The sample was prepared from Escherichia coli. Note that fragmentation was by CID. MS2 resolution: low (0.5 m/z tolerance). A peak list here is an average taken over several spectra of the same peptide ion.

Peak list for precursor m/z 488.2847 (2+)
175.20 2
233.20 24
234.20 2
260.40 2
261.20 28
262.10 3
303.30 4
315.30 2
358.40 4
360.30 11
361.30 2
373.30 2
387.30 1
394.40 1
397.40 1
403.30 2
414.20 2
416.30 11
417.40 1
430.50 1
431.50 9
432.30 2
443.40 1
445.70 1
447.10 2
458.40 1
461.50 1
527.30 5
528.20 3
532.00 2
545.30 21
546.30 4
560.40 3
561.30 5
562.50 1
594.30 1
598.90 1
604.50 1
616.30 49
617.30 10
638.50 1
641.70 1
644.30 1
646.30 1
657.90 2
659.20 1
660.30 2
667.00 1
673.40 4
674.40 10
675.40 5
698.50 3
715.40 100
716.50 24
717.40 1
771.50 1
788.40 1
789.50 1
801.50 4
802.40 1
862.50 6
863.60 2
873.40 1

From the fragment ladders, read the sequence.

The precursor at m/z 488.2847 with charge 2+ has a neutral mass of 974.555 Da.

Series: y; read from: C-terminus; start: water plus a proton (19.018):
y1 175.20: +156.18 = R
y2 303.30: +128.10 = K/Q
y3 416.30: +113.00 = L/I
y4 545.30: +129.00 = E
y5 616.30: +71.00 = A
y6 715.40: +99.10 = V
y7 862.50: +147.10 = F
Last y ion to MH+: 113.06 = L/I

Start at 1.007 (a proton) and follow the b series from the N-terminus:
b2 261.20: +260.19 = a gap that may be E + M, or F + L/I, or L/I + M(+15.99), or P + Y (this step gives no order)
b3 360.30: +99.10 = V
b5 560.40: +200.10 = a gap that may be A + E, or C + P, or L/I + S, or T + V (this step gives no order)
b6 673.40: +113.00 = L/I
b7 801.50: +128.10 = K/Q
From: last b ion; to: whole peptide (MH+ - H2O); difference: 156.05 = R

The matching peptide is IFVAELQR; 974.555 Da is its calculated mass. The masses do not tell L from I or K from Q, so that choice is not read from the ladders.

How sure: near certain, 99%
Marked peaks:
y1: 175.20
y2: 303.30
y3: 416.30
y4: 545.30
y5: 616.30
y6: 715.40
y6++: 358.40
y7: 862.50
b2: 261.20
b3: 360.30
b5: 560.40
b6: 673.40
b7: 801.50
y4-H2O: 527.30
y6-NH3: 698.50
a2: 233.20
a4: 403.30
b4 or y7++: 431.50
b3 isotope: 361.30
y3 isotope: 417.40
y4 isotope: 546.30
y5 isotope: 617.30
y6 isotope: 716.50
b7 isotope: 802.40
y7 isotope: 863.60